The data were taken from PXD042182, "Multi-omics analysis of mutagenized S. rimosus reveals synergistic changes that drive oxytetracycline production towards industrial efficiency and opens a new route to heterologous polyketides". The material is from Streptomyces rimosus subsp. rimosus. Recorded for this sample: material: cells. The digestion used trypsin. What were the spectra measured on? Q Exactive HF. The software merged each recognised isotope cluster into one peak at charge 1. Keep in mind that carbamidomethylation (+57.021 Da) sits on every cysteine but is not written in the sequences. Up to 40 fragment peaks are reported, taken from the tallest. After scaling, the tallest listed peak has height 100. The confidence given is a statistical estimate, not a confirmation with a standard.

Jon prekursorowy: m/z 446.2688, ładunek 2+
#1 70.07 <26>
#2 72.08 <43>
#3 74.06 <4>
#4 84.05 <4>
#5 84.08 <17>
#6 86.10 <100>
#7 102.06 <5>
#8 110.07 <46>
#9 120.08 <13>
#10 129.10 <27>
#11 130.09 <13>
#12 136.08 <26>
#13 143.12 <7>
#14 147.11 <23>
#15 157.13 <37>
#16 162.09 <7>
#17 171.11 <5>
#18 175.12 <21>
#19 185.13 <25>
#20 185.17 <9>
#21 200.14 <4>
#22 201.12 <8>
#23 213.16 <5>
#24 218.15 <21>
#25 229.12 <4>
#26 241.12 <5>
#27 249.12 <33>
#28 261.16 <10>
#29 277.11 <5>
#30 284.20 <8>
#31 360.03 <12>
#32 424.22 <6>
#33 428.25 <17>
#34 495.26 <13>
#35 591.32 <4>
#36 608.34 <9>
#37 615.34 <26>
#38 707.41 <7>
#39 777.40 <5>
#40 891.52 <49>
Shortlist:
- ALVIAYNK (confident, 99%)
Chemical formula: C42H70N10O11; Precursor error: +0.6 ppm; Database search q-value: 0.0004; Observed mass: 890.523 Da; Order taken from the database: A1-L2
What each peak is: 72.08 immonium V, 84.08 immonium K-NH3, 86.10 immonium L/I, 129.10 y1-H2O, 130.09 y1-NH3, 136.08 immonium Y, 147.11 y1, 157.13 a2, 185.13 b2, 185.17 LV-CO internal, 213.16 LV internal, 261.16 y2, 284.20 b3, 424.22 y3, 495.26 y4, 591.32 y5-NH3, 608.34 y5, 707.41 y6